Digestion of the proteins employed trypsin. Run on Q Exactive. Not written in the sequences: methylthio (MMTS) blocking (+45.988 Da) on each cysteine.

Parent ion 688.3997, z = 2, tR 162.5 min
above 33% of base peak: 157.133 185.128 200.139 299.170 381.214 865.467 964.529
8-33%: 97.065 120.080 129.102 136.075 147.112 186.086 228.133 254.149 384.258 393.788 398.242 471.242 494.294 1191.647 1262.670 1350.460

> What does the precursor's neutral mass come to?
(m/z − 1.00728) × 2 = 1374.785 Da.

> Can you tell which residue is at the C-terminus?
Lysine, symbol K.

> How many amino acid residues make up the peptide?
12 residues.

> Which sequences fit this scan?
IANIVEEIISFK - 90%

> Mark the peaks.
120.080,imm F
129.102,y1-H2O
147.112,y1
157.133,a2
185.128,b2
186.086,internal AN
200.139,internal NI-CO
228.133,internal NI
299.170,b3
381.214,y3
471.242,internal IVEE
494.294,y4
865.467,y7
964.529,y8
1191.647,y10

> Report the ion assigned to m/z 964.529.
What appears at m/z 964.529 is y8, namely the last 8 residues (VEEIISFK), charge 1+.